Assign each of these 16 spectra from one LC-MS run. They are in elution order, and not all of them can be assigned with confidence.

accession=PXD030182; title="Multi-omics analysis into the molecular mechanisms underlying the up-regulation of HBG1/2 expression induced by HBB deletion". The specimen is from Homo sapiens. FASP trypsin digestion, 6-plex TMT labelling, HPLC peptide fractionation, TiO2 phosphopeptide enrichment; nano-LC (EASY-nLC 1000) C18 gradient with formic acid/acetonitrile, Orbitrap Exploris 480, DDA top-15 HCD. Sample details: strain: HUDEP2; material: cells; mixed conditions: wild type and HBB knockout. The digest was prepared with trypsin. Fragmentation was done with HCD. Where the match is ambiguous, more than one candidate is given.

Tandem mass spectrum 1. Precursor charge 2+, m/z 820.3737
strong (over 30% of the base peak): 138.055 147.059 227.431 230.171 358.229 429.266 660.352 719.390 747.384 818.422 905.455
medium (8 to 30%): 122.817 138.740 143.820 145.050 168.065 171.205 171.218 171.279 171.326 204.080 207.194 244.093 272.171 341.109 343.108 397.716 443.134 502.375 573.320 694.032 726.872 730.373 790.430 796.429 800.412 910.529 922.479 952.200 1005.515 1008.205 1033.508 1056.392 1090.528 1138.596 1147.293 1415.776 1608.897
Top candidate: [+229.1629]-QAGSSSASQGC[+71.0371]NNQ as its M+1 isotope (prob. 0.90)
Protein's organism: Homo sapiens
Labelled peaks: 230.171 is tag ion, 244.093 is y2-NH3, 358.229 is b1, 429.266 is b2, 573.320 is b4, 660.352 is b5, 719.390 is a6, 747.384 is b6, 790.430 is a7, 800.412 is b7-H2O, 818.422 is b7, 905.455 is b8, 1005.515 is a9, 1033.508 is b9, 1090.528 is b10

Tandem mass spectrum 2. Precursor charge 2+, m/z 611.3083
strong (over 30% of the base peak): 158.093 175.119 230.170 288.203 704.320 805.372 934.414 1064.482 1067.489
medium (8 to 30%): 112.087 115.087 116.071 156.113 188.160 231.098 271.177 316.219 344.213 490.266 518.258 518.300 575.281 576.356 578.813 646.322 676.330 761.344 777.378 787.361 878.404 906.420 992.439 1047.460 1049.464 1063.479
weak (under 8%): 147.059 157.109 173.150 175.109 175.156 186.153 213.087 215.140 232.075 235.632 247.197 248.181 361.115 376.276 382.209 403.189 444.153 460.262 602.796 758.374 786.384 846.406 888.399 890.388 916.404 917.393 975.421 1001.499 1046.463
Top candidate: [+229.1629]-NC[+71.0371]GETELR (prob. 0.90)
Protein's organism: Homo sapiens
Labelled peaks: 112.087 is Imm-R-NH3, 157.109 is y1-H2O, 158.093 is y1-NH3, 175.119 is y1, 213.087 is internal ET-H2O, 230.170 is tag ion, 231.098 is internal ET, 232.075 is internal C[+71.0371]G, 271.177 is y2-NH3, 288.203 is y2, 316.219 is a1, 344.213 is b1, 361.115 is internal C[+71.0371]GE, 490.266 is a2, 518.258 is b2, 575.281 is b3, 602.796 is parent-NH3++, 676.330 is a4, 704.320 is b4, 777.378 is a5, 787.361 is b5-H2O, 805.372 is b5, 878.404 is y7, 906.420 is a6, 916.404 is b6-H2O, 917.393 is b6-NH3, 934.414 is b6

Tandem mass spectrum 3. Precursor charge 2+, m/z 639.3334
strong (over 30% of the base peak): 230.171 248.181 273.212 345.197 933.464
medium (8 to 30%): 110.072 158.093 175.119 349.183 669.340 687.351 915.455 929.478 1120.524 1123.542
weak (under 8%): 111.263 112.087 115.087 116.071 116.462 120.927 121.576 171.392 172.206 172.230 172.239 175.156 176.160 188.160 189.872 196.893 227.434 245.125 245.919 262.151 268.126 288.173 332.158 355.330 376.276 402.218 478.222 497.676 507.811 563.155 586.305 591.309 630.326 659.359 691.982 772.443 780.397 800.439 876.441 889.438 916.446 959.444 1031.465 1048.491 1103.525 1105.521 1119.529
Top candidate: [TMT6plex]-N[Deamidated]GPSTLESSR (prob. 0.99)
Mods: a TMT 6/10/11-plex tag on the N-terminus and deamidation on N1
Precursor error: +4.7 ppm
Protein's organism: Homo sapiens
Labelled peaks: 112.087 is Imm-R-NH3, 158.093 is y1-NH3, 175.119 is y1, 230.171 is tag ion, 245.125 is y2-NH3, 262.151 is y2, 332.158 is y3-NH3, 345.197 is b1, 349.183 is y3, 402.218 is b2, 478.222 is y4, 586.305 is b4, 591.309 is y5, 630.326 is parent-H2O++, 659.359 is a5, 669.340 is b5-H2O, 687.351 is b5, 772.443 is a6, 800.439 is b6, 876.441 is y8, 915.455 is y9-H2O, 916.446 is y9-NH3, 929.478 is b7, 933.464 is y9

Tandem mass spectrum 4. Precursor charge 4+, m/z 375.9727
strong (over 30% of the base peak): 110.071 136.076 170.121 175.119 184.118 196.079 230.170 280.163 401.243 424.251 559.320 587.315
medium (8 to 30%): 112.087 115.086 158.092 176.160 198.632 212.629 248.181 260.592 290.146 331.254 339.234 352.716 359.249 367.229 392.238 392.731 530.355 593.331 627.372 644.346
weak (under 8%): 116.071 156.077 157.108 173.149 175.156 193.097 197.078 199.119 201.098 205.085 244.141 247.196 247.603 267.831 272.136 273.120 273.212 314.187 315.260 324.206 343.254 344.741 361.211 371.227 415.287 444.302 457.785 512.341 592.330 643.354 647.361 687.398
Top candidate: [TMT6plex]-HGYIPGK[TMT6plex]N[Deamidated]R (prob. 0.99)
Mods: a TMT 6/10/11-plex tag on the N-terminus, a TMT 6/10/11-plex tag on K7 and deamidation on N8
Precursor error: +0.2 ppm
Protein's organism: Homo sapiens
Labelled peaks: 110.071 is Imm-H, 112.087 is Imm-R-NH3, 136.076 is Imm-Y, 157.108 is y1-H2O, 158.092 is y1-NH3, 175.119 is y1, 184.118 is b1++, 212.629 is b2++, 230.170 is tag ion, 267.831 is y5+++, 272.136 is y2-H2O, 273.120 is y2-NH3, 290.146 is y2, 324.206 is y3++, 339.234 is a1, 352.716 is y4++, 367.229 is b1, 392.731 is y5-NH3++, 401.243 is y5++, 415.287 is internal GK[TMT6plex], 424.251 is b2, 457.785 is y6++, 512.341 is internal PGK[TMT6plex], 559.320 is a3, 587.315 is b3, 687.398 is y4-NH3

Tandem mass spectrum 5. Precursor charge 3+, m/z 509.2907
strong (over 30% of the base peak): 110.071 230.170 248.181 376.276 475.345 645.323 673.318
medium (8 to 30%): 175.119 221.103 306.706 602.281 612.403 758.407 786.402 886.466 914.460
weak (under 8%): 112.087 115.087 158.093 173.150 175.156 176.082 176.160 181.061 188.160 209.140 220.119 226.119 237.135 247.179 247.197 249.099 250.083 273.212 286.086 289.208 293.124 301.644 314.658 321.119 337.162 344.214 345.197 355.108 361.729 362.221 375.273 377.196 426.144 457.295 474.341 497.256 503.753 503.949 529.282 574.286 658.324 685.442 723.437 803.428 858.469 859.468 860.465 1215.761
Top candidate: [+229.1629]-Q[-17.0265]C[+71.0371]SALQHVK[+229.1629] (prob. 0.40)
Labelled peaks: 110.071 is Imm-H, 209.140 is internal HV-CO, 230.170 is tag ion, 237.135 is internal HV, 306.706 is y3++, 362.221 is y4-NH3++, 376.276 is y1, 475.345 is y2, 574.286 is a3, 602.281 is b3, 612.403 is y3, 645.323 is a4, 673.318 is b4, 723.437 is y4-NH3, 758.407 is a5, 786.402 is b5, 886.466 is a6, 914.460 is b6

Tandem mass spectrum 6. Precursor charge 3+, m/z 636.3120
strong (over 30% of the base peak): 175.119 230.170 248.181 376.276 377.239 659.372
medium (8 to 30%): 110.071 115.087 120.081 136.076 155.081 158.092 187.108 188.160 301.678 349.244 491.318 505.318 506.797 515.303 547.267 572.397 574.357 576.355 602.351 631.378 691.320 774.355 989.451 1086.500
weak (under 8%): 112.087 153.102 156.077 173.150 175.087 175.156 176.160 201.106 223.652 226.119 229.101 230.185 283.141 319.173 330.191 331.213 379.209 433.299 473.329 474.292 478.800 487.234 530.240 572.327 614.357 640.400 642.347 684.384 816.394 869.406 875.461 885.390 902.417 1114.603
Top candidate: [TMT6plex]-FPQGPPSQM[Oxidation]GSPMGSR as its M+1 isotope (prob. 0.98)
Mods: a TMT 6/10/11-plex tag on the N-terminus and oxidation on M9
Protein's organism: Homo sapiens
Labelled peaks: 112.087 is Imm-R-NH3, 120.081 is Imm-F, 158.092 is y1-NH3, 175.119 is y1, 230.170 is tag ion, 283.141 is internal PQG, 319.173 is y3, 349.244 is a1, 377.239 is b1, 474.292 is b2, 530.240 is y5-NH3, 547.267 is y5, 574.357 is a3, 602.351 is b3, 631.378 is a4, 642.347 is b4-NH3, 659.372 is b4, 691.320 is y7, 774.355 is y8-CH4SO, 902.417 is y9-CH4SO, 989.451 is y10-CH4SO, 1086.500 is y11-CH4SO

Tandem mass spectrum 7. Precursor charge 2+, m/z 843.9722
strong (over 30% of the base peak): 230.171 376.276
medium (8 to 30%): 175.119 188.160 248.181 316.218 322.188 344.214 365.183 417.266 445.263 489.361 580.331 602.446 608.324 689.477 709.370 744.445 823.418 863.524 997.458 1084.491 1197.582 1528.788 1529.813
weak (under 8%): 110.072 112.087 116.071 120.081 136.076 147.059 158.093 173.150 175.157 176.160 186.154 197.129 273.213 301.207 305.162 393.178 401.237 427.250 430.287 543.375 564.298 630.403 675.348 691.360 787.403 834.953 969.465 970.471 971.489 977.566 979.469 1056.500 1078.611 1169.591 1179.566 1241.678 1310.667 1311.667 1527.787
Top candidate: [+229.1629]-NTYTNC[+71.0371]SLIK[+229.1629] as its M+1 isotope (prob. 0.90)
Protein's organism: Homo sapiens
Labelled peaks: 136.076 is Imm-Y, 230.171 is tag ion, 316.218 is a1, 344.214 is b1, 376.276 is y1, 417.266 is a2, 427.250 is b2-H2O, 445.263 is b2, 489.361 is y2, 580.331 is a3, 602.446 is y3, 608.324 is b3, 689.477 is y4, 691.360 is b4-H2O, 709.370 is b4, 823.418 is b5, 834.953 is parent-NH3++, 863.524 is y5, 969.465 is a6, 970.471 is a6 13C, 977.566 is y6, 997.458 is b6, 1056.500 is a7, 1078.611 is y7, 1084.491 is b7, 1169.591 is a8, 1179.566 is b8-H2O, 1197.582 is b8, 1241.678 is y8, 1310.667 is b9, 1311.667 is b9 13C

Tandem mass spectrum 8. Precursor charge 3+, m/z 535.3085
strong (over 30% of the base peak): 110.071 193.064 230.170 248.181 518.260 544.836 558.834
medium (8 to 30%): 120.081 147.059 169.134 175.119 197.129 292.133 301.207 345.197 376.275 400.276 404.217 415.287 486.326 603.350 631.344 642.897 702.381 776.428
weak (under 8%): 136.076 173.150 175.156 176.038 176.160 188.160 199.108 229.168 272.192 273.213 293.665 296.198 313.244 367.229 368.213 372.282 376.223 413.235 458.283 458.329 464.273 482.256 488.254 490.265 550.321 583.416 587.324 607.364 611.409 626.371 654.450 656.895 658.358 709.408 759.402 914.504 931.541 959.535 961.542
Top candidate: [+229.1629]-C[+71.0371]NLAGK[+229.1629]PVVC[+71.0371] (prob. 0.90)
Protein's organism: Homo sapiens
Labelled peaks: 193.064 is y1, 230.170 is tag ion, 292.133 is y2, 296.198 is internal PVV, 376.223 is a1, 404.217 is b1, 486.326 is internal AGK[+229.1629], 488.254 is y4, 490.265 is a2, 518.260 is b2, 550.321 is b6-NH3++, 558.834 is b6++, 603.350 is a3, 607.364 is b7++, 611.409 is internal GK[+229.1629]PV, 631.344 is b3, 656.895 is b8++, 702.381 is b4, 759.402 is b5

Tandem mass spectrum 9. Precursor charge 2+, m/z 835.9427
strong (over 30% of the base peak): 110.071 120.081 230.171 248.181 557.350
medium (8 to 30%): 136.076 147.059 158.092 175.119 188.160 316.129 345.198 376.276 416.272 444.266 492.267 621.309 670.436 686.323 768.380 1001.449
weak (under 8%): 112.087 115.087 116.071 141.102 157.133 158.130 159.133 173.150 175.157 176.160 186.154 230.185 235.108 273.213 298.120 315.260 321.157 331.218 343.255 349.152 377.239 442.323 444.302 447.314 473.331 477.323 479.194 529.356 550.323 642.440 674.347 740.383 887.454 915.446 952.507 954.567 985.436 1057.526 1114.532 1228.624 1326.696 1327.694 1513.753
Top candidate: [TMT6plex]-DVLLPW[Dioxidation]YNAYR (prob. 0.85)
Mods: a TMT 6/10/11-plex tag on the N-terminus and dioxidation on W6
Precursor error: +2.5 ppm
Protein's organism: Homo sapiens
Labelled peaks: 112.087 is Imm-R-NH3, 136.076 is Imm-Y, 158.092 is y1-NH3, 175.119 is y1, 230.171 is tag ion, 321.157 is y2-NH3, 345.198 is b1, 349.152 is internal YNA, 416.272 is a2, 444.266 is b2, 479.194 is internal PW[Dioxidation]Y, 529.356 is a3, 557.350 is b3, 642.440 is a4, 670.436 is b4, 686.323 is y5, 1001.449 is y7, 1114.532 is y8, 1326.696 is y10, 1327.694 is y10 13C

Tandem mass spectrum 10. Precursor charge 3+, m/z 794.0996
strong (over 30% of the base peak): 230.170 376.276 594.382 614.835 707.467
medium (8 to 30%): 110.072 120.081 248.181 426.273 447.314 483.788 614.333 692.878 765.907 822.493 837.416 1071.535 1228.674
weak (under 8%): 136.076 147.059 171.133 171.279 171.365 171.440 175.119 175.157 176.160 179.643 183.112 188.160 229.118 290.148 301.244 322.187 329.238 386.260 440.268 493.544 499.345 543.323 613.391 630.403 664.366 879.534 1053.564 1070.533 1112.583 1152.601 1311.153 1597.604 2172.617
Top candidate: [+229.1629]-YK[+229.1629]ESFDVGC[+71.0371]N[+0.9840]LFAK[+229.1629] (prob. 0.90)
Protein's organism: Homo sapiens
Labelled peaks: 120.081 is Imm-F, 136.076 is Imm-Y, 229.118 is internal N[+0.9840]L, 230.170 is tag ion, 376.276 is y1, 440.268 is b3++, 447.314 is y2, 483.788 is b4++, 594.382 is y3, 614.835 is b6++, 664.366 is b7++, 692.878 is b8++, 707.467 is y4, 822.493 is y5, 837.416 is b10++, 879.534 is b3, 1053.564 is y7, 1228.674 is b6

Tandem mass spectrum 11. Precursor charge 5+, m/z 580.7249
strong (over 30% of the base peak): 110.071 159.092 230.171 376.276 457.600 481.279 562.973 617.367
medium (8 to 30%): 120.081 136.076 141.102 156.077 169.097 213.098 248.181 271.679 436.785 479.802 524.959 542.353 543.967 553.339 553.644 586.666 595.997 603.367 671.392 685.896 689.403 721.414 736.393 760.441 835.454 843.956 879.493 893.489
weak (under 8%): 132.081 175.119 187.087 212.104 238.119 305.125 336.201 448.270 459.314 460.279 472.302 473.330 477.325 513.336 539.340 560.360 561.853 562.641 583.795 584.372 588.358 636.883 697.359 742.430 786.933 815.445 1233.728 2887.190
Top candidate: [TMT6plex]-LK[TMT6plex]EEFQHAMGGVPAWAET[Dehydrated]TK[TMT6plex] (prob. 0.80); or [TMT6plex]-LK[TMT6plex]EEFQHAMGGVPAWAETT[Dehydrated]K[TMT6plex] (prob. 0.10)
These differ only in where the modification sits.
Protein's organism: Homo sapiens
Labelled peaks for the leading candidate: 110.071 is Imm-H, 120.081 is Imm-F, 141.102 is internal PA-CO, 159.092 is Imm-W, 169.097 is internal PA, 230.171 is tag ion, 271.679 is y3-H2O++, 336.201 is y4-H2O++, 376.276 is y1, 457.600 is b7+++, 459.314 is y2-H2O, 477.325 is y2, 479.802 is b4++, 481.279 is b8+++, 524.959 is b9+++, 542.353 is y3-H2O, 543.967 is b10+++, 553.339 is b5++, 560.360 is y3, 562.973 is b11+++, 595.997 is b12+++, 617.367 is b6++, 671.392 is y4-H2O, 685.896 is b7++, 689.403 is y4, 721.414 is b8++, 742.430 is y5-H2O, 760.441 is y5, 786.933 is b9++, 815.445 is b10++, 843.956 is b11++, 893.489 is b12++, 1233.728 is b6

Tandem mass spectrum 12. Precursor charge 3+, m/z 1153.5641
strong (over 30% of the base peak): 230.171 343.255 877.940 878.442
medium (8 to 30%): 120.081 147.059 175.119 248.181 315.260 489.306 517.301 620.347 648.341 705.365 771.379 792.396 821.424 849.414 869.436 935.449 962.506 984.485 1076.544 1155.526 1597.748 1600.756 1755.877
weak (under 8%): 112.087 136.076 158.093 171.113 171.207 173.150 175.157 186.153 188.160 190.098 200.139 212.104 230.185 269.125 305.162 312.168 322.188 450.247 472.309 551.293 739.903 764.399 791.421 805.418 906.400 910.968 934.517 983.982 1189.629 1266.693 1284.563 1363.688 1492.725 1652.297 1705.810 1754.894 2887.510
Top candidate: [+229.1629]-LC[+71.0371]MGSGLNLC[+71.0371]EPN[+0.9840]NK[+229.1629]EGYYGYTGAFR (prob. 0.85)
Protein's organism: Homo sapiens
Labelled peaks: 112.087 is Imm-R-NH3, 120.081 is Imm-F, 136.076 is Imm-Y, 158.093 is y1-NH3, 171.113 is internal GL, 175.119 is y1, 230.171 is tag ion, 305.162 is y2-NH3, 315.260 is a1, 322.188 is y2, 343.255 is b1, 450.247 is y4, 472.309 is internal NK[+229.1629], 489.306 is a2, 517.301 is b2, 551.293 is y5, 620.347 is a3, 648.341 is b3, 705.365 is b4, 764.399 is a5, 771.379 is y7, 792.396 is b5, 821.424 is a6, 849.414 is b6, 877.940 is y13++, 878.442 is y13++ 13C, 935.449 is y14++, 962.506 is b7, 983.982 is y15++, 1076.544 is b8, 1189.629 is b9, 1363.688 is b10, 1492.725 is b11

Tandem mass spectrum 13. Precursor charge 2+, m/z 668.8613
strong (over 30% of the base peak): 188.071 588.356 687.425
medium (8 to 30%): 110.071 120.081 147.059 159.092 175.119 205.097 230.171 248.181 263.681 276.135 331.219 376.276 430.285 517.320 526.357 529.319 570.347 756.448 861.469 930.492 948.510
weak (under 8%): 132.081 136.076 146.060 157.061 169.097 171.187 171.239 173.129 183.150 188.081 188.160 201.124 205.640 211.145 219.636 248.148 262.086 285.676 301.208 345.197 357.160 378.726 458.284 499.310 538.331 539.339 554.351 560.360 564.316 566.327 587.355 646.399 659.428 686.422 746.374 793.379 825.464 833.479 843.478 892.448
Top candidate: [+229.1629]-TVSAVC[+71.0371]SLAW (prob. 0.90)
Labelled peaks: 159.092 is Imm-W, 173.129 is internal SL-CO, 201.124 is internal SL, 205.097 is y1, 230.171 is tag ion, 262.086 is internal C[+71.0371]S, 276.135 is y2, 331.219 is b1, 430.285 is b2, 499.310 is b3-H2O, 517.320 is b3, 560.360 is a4, 570.347 is b4-H2O, 588.356 is b4, 659.428 is a5, 687.425 is b5, 833.479 is a6, 861.469 is b6, 930.492 is b7-H2O, 948.510 is b7

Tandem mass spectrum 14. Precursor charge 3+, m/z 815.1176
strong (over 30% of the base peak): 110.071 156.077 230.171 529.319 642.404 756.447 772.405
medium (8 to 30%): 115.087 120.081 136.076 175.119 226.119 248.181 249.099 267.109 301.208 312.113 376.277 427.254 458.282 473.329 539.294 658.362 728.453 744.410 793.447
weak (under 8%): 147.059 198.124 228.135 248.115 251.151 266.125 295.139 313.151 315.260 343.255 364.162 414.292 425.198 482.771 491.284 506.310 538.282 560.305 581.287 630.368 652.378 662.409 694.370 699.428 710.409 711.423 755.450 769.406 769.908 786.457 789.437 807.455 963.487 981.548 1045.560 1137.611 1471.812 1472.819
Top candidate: [+229.1629]-ALDINPQSSVLLC[+71.0371]HIGVVQH (prob. 0.90)
Protein's organism: Homo sapiens
Labelled peaks: 110.071 is Imm-H, 156.077 is y1, 198.124 is internal PQ-CO, 226.119 is internal PQ, 228.135 is internal IN, 230.171 is tag ion, 251.151 is internal HI, 266.125 is y2-H2O, 267.109 is y2-NH3, 295.139 is internal PQS-H2O, 301.208 is b1, 312.113 is internal C[+71.0371]H, 313.151 is internal PQS, 414.292 is b2, 425.198 is internal LC[+71.0371]H, 529.319 is b3, 538.282 is internal LLC[+71.0371]H, 539.294 is y5, 642.404 is b4, 652.378 is y6, 728.453 is a5, 756.447 is b5, 772.405 is y7-NH3, 789.437 is y7, 963.487 is y8, 1137.611 is b9-H2O

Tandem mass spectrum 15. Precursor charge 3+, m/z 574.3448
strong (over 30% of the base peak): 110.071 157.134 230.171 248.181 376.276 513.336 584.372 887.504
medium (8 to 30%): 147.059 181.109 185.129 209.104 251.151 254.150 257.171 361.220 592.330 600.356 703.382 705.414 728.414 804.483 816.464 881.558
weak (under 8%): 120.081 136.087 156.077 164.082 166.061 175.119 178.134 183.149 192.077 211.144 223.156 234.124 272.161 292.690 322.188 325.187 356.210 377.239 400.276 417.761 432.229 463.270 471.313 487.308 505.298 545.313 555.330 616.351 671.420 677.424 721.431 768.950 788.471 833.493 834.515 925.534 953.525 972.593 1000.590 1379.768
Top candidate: [TMT6plex]-ALSALSDLHAHK[TMT6plex] (prob. 0.50)
Labelled peaks: 110.071 is Imm-H, 230.171 is tag ion, 254.150 is internal LSA-H2O, 257.171 is y2++, 272.161 is internal LSA, 292.690 is y3++, 322.188 is internal LHA, 361.220 is y4++, 376.276 is y1, 417.761 is y5++, 513.336 is y2, 584.372 is y3, 721.431 is y4, 834.515 is y5, 887.504 is b7, 972.593 is a8, 1000.590 is b8

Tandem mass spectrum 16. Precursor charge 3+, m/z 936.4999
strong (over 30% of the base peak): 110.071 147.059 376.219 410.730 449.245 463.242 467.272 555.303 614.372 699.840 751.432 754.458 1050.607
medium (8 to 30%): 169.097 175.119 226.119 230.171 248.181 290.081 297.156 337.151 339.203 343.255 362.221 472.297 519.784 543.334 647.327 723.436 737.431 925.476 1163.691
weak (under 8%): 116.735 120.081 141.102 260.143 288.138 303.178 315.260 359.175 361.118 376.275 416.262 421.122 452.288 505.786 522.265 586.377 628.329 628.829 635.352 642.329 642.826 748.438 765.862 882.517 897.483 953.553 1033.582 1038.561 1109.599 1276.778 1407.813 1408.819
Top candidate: [+229.1629]-IEAAHC[+71.0371]LAC[+71.0371]DMLIPAQPQLLQR as its M+2 isotope (prob. 0.90)
Protein's organism: Homo sapiens
Labelled peaks: 110.071 is Imm-H, 141.102 is internal PA-CO, 169.097 is internal PA, 175.119 is y1, 226.119 is internal QP, 230.171 is tag ion, 260.143 is internal C[+71.0371]L-CO, 288.138 is internal C[+71.0371]L, 290.081 is internal C[+71.0371]D, 297.156 is internal PAQ, 303.178 is y2, 315.260 is a1, 339.203 is internal PQL, 343.255 is b1, 359.175 is internal C[+71.0371]LA, 361.118 is internal AC[+71.0371]D, 376.219 is b5++, 416.262 is y3, 421.122 is internal C[+71.0371]DM, 452.288 is internal PQLL, 463.242 is b6++, 472.297 is b2, 519.784 is b7++, 522.265 is internal PAQPQ, 543.334 is b3, 555.303 is b8++, 586.377 is a4, 614.372 is b4, 635.352 is internal PAQPQL, 642.329 is b9++, 642.826 is b9++ 13C, 699.840 is b10++, 723.436 is a5, 737.431 is y6-NH3, 751.432 is b5, 754.458 is y6, 882.517 is y7, 897.483 is a6, 925.476 is b6, 953.553 is y8, 1033.582 is y9-NH3, 1038.561 is b7, 1050.607 is y9, 1109.599 is b8, 1163.691 is y10, 1276.778 is y11, 1407.813 is y12, 1408.819 is y12 13C